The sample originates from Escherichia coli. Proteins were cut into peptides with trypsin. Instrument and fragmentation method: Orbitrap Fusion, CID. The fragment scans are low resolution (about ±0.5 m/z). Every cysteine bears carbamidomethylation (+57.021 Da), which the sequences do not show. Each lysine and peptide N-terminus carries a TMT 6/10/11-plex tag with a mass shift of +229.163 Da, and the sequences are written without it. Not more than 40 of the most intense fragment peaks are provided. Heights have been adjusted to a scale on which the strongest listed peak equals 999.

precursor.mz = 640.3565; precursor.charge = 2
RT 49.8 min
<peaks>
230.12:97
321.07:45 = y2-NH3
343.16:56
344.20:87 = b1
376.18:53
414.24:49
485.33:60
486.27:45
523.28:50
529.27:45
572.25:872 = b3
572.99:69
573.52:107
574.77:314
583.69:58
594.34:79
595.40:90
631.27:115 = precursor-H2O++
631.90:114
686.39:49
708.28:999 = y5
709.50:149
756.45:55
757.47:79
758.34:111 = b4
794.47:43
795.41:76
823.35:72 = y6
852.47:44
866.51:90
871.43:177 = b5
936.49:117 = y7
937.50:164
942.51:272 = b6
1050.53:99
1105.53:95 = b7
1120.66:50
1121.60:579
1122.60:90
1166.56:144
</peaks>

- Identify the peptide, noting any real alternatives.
  NLDWLAYR
Confidence: secure, 99%

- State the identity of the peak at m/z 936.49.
  At m/z 936.49: y7, corresponding to the last 7 residues (LDWLAYR), charge 1+.